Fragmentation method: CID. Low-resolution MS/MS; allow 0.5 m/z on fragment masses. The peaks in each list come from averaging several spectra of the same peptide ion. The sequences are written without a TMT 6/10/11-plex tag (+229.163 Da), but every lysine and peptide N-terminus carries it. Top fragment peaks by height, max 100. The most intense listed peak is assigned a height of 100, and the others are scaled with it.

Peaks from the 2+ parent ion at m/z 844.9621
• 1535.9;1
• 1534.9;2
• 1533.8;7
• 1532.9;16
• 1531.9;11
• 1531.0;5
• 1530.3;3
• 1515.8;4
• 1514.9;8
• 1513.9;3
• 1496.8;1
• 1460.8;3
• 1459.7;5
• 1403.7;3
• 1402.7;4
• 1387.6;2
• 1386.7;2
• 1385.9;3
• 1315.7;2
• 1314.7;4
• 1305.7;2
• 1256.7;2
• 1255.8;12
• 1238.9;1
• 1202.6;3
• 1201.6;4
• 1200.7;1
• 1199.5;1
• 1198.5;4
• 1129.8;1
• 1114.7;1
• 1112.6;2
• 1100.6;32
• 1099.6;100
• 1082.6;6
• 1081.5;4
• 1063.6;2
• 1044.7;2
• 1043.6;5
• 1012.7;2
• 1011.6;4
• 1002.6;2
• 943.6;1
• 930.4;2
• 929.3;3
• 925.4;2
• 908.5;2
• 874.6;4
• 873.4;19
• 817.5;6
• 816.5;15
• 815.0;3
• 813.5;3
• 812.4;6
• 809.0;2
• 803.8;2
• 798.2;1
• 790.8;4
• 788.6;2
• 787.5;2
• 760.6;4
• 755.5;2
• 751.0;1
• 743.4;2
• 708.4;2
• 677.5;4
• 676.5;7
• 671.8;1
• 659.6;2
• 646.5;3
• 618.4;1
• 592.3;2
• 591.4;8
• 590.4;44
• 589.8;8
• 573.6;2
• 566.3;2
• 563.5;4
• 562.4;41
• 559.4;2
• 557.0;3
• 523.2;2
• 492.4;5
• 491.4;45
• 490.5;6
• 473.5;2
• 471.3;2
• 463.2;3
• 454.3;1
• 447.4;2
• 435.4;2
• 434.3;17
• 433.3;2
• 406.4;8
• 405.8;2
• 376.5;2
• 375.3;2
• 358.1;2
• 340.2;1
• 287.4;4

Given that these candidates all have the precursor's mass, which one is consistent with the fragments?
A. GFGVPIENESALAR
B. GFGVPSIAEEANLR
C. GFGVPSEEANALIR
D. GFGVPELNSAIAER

Answer: D
Matched b and y fragment ions: 14 for A, 11 for B, 10 for C and 21 for D.

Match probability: 99%
Labelled peaks: 559.4 = y5, 646.5 = y6, 760.6 = y7, 873.4 = y8, 1099.6 = y10, 1255.8 = y12, 287.4 = b1, 434.3 = b2, 491.4 = b3, 590.4 = b4, 816.5 = b6, 1043.6 = b8, 1201.6 = b10, 1314.7 = b11, 1385.9 = b12, 1514.9 = b13, 1081.5 = y10-H2O, 1082.6 = y10-NH3, 406.4 = a2, 562.4 = a4, 435.4 = b2 13C, 492.4 = b3 13C, 591.4 = b4 13C, 817.5 = b6 13C, 874.6 = y8 13C, 1044.7 = b8 13C, 1100.6 = y10 13C, 1202.6 = b10 13C, 1256.7 = y12 13C, 1315.7 = b11 13C, 1386.7 = b12 13C, 1515.8 = b13 13C